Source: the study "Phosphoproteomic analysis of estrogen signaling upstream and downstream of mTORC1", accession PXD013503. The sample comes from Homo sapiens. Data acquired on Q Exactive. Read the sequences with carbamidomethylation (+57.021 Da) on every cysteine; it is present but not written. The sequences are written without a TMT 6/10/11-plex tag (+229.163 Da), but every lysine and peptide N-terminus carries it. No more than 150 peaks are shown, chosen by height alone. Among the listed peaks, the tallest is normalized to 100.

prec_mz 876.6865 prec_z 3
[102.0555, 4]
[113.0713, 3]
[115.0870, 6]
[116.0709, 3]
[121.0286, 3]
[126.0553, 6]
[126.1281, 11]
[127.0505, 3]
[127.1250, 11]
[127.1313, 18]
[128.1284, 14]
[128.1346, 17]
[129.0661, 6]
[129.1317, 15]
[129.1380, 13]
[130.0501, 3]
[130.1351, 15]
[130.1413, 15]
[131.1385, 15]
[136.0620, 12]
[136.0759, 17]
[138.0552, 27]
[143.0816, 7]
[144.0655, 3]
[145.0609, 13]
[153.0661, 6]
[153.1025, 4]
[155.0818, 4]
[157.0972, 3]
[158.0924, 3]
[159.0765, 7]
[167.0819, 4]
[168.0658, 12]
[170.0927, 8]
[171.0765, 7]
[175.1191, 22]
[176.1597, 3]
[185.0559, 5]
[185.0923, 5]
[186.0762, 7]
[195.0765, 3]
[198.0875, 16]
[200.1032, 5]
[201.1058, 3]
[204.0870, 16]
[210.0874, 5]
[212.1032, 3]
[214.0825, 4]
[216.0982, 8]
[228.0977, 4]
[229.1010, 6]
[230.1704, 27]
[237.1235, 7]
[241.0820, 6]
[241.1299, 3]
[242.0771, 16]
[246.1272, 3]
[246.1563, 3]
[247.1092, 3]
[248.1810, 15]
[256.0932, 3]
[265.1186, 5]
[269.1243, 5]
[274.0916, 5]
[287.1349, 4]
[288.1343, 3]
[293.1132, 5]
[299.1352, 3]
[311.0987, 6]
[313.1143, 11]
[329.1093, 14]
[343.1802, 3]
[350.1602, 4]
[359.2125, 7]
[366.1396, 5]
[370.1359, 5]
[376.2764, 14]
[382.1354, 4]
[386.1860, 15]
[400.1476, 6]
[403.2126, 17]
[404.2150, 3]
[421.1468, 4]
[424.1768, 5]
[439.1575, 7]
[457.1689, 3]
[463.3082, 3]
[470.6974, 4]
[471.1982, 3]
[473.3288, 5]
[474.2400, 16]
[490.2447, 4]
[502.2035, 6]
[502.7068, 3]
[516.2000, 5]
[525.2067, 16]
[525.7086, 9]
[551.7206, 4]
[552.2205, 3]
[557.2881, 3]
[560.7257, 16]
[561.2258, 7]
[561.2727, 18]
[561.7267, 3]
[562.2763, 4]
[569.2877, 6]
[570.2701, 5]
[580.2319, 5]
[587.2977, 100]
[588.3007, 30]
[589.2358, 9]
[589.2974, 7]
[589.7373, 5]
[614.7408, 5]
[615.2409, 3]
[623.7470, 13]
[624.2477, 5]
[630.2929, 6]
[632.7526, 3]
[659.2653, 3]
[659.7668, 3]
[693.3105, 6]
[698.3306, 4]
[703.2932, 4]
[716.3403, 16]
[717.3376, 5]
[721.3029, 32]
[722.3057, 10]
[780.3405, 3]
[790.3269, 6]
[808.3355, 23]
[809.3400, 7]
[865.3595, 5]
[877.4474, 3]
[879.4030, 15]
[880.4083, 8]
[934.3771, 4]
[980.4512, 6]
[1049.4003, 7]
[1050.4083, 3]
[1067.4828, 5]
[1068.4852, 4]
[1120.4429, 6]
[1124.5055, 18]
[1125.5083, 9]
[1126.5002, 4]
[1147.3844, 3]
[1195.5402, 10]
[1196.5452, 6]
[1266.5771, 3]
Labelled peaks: 175.1191: y_1 | 403.2126: y_3 | 490.2447: y_4 | 587.2977: y_5 | 716.3403: y_6 | 879.4030: y_7 | 980.4512: y_8 | 1067.4828: y_9 | 1124.5055: y_10 | 1195.5402: y_11 | 1266.5771: y_12 | 359.2125: b_1 | 474.2400: b_2 | 561.2727: b_3 | 721.3029: b_4 | 808.3355: b_5 | 865.3595: b_6 | 1147.3844: b_8 | 158.0924: y_1-NH3 | 386.1860: y_3-NH3 | 569.2877: y_5-H2O | 570.2701: y_5-NH3 | 698.3306: y_6-H2O | 350.1602: y_6-NH3^2 | 703.2932: b_4-H2O | 790.3269: b_5-H2O | 934.3771: b_7-H3PO4 | 1049.4003: b_8-H3PO4 | 1120.4429: b_9-H3PO4 | 693.3105: a_4 | 780.3405: a_5 | 115.0870: internal AA-CO | 127.0505: internal SG-H2O | 129.0661: internal AG | 143.0816: internal AA | 145.0609: internal SG | 157.0972: internal PS-CO | 159.0765: internal SA | 167.0819: internal PS-H2O | 185.0923: internal PS | 198.0875: internal AGS-H2O | 200.1032: internal AAG | 201.1058: internal PM-CO | 216.0982: internal AGS | 229.1010: internal PM | 237.1235: internal TY-CO | 247.1092: internal TY-H2O | 265.1186: internal TY | 287.1349: internal AGSA | 293.1132: internal YE | 102.0555: imm(E) | 136.0759: imm(Y) | 230.1704: intact tag | 126.1281: reporter ion | 127.1250: reporter ion | 127.1313: reporter ion | 128.1284: reporter ion | 128.1346: reporter ion | 129.1317: reporter ion | 129.1380: reporter ion | 130.1351: reporter ion | 130.1413: reporter ion | 131.1385: reporter ion | 404.2150: y_3 isotope | 562.2763: b_3 isotope | 588.3007: y_5 isotope | 589.2974: y_5 2nd isotope | 717.3376: y_6 isotope | 722.3057: b_4 isotope | 809.3400: b_5 isotope | 880.4083: y_7 isotope | 1050.4083: b_8-H3PO4 isotope | 1068.4852: y_9 isotope | 1125.5083: y_10 isotope | 1126.5002: y_10 2nd isotope | 1196.5452: y_11 isotope
Putative peptide: EDSCSGS[Phospho]DAGSAAGSTYEPSPMR
Assignment confidence: highly likely
Not ruled out: EDSCS[Phospho]GSDAGSAAGSTYEPSPMR [less likely]
The doubt is over which residue is modified.
Modifications: phosphorylation on S7
Elemental formula: C98[13C]4H160N28[15N]O46PS2
Protein match: HEAT repeat-containing protein 6 (HEATR6, Q6AI08)
Taxon: Homo sapiens
Observed mass: 2627.038 Da
Residues the ladder does not order: S7-D8, A9-S11, P21-M22